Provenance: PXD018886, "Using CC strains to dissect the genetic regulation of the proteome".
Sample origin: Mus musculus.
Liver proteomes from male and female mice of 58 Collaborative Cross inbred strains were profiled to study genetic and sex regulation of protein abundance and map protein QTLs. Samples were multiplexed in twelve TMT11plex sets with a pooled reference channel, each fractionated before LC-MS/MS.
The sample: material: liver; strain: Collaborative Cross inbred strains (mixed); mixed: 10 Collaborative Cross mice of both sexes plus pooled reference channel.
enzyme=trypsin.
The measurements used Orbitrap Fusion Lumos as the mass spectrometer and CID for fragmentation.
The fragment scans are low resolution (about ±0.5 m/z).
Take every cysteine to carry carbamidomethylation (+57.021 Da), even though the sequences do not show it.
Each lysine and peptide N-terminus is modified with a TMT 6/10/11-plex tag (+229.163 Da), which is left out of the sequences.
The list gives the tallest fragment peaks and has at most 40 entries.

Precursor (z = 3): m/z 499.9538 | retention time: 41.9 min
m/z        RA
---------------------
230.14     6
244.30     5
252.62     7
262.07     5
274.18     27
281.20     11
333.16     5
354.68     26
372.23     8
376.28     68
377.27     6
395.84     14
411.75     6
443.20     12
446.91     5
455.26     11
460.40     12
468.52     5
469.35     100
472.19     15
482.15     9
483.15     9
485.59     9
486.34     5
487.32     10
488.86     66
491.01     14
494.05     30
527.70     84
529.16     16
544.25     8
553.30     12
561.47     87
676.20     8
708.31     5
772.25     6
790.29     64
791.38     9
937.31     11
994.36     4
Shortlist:
  AVEFNFGQK (confidence 0.99)
Mods: only the fixed ones; Molecular formula: C64[13C]8H110N14[15N]2O18; Calculated mass: 1496.8393 Da; Bond coverage: 6 of 8; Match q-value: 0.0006; Protein: Heterogeneous nuclear ribonucleoprotein U (Hnrnpu, Q8VEK3); Position in protein: 430-438; Protein's organism: Mus musculus; Observed mass: 1496.840 Da
Matched peaks: 252.62 (y_2^2) | 281.20 (y_3^2) | 354.68 (y_4^2) | 372.23 (a_2) | 376.28 (y_1) | 377.27 (y_1+i) | 395.84 (b_5^2) | 411.75 (y_5^2) | 460.40 (b_6-H2O^2) | 469.35 (b_6^2) | 485.59 (y_6^2) | 487.32 (y_2-NH3) | 488.86 (b_7-H2O^2) | 494.05 (precursor-H2O^3) | 529.16 (b_3) | 544.25 (y_3-NH3) | 561.47 (y_3 or b_8^2) | 676.20 (b_4) | 708.31 (y_4) | 772.25 (b_5-H2O) | 790.29 (b_5) | 791.38 (b_5+i) | 937.31 (b_6) | 994.36 (b_7)